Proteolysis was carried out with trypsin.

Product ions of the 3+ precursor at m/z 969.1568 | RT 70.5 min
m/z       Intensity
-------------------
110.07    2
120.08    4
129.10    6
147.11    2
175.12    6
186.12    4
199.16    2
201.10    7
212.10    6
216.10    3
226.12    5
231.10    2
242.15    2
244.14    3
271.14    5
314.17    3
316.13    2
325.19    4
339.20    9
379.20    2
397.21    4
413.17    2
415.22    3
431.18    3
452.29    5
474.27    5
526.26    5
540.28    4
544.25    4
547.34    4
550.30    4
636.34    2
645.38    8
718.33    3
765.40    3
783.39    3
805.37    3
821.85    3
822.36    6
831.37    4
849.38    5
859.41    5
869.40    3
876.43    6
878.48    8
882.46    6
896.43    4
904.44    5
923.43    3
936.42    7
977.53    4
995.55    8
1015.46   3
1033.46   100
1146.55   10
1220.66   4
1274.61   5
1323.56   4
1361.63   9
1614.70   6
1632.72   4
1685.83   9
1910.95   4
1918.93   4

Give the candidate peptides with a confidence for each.
EAITEPLQLPQPNLSQIPSMEDAIDR
P(correct): 99%

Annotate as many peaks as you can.
m/z 175.12: y(1)
m/z 474.27: y(4)
m/z 718.33: y(6)
m/z 849.38: y(7)
m/z 936.42: y(8)
m/z 1033.46: y(9)
m/z 1146.55: y(10)
m/z 1274.61: y(11)
m/z 1361.63: y(12)
m/z 1685.83: y(15)
m/z 1910.95: y(17)
m/z 314.17: b(3)
m/z 415.22: b(4)
m/z 544.25: b(5)
m/z 882.46: b(8)
m/z 995.55: b(9)
m/z 1220.66: b(11)
m/z 831.37: y(7)-H2O
m/z 1015.46: y(9)-H2O
m/z 397.21: b(4)-H2O
m/z 526.26: b(5)-H2O
m/z 977.53: b(9)-H2O
m/z 212.10: PN internal
m/z 216.10: SQ internal
m/z 226.12: PQ internal
m/z 231.10: TE internal
m/z 242.15: LQ internal
m/z 325.19: PNL internal
m/z 339.20: PLQ internal
m/z 452.29: PLQL internal
m/z 540.28: PNLSQ internal
m/z 550.30: PQPNL internal

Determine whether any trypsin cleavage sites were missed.
There are none.

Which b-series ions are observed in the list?
b3, b4, b5, b8, b9 and b11.

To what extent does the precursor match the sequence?
The deviation from the calculated m/z of 969.1586 is -1.8 ppm.